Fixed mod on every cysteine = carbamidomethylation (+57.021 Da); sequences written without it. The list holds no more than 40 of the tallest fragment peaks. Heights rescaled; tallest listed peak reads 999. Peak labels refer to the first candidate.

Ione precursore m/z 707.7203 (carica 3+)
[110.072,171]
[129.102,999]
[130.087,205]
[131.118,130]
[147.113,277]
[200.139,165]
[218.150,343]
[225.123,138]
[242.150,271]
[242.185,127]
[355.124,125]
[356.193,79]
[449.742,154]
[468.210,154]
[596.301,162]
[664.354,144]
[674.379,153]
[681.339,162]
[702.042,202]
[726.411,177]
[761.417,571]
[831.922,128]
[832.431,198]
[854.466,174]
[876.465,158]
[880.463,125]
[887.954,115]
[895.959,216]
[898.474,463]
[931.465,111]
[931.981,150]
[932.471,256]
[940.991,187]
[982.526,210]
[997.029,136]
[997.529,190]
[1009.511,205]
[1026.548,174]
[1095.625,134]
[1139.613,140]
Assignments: y1-H2O at 129.102; y7 at 761.417; y8 at 898.474; y2 at 218.150; y1 at 147.113; internal-LQ at 242.150; b15++ at 895.959; b8 at 982.526; y1-NH3 at 130.087; y9-NH3 at 1009.511; p-NH3+++ at 702.042; b14++ iso1 at 832.431; y17++ iso1 at 997.529; b6 at 726.411; b7 at 854.466; y9 at 1026.548; immonium H at 110.072; y2-H2O at 200.139; b5-NH3 at 596.301; y15++ at 876.465; y8++ at 449.742; y6 at 674.379; y16-NH3++ at 931.981; y10 at 1139.613; y17++ at 997.029; b9 at 1095.625; b14++ at 831.922; b2 at 242.185; y8-H2O at 880.463; y16-H2O++ at 931.465; internal-NLQ at 356.193
Call: KLQENLQQLQHSTNQLAK (99%)
Modifications: none; Elemental formula: C90H153N29O30; Calculated mass: 2120.1338 Da; Mass error: +2.5 ppm; Backbone bonds with an ion: 14 of 17; From protein: Syntaxin-12 (STX12, Q86Y82); Protein positions: 58-75; Species: Homo sapiens; Neutral mass: 2120.139 Da; Stretches of unproven order: E4-L6, T13-N14

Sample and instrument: Taxon: Homo sapiens. Method used for fragmentation: HCD.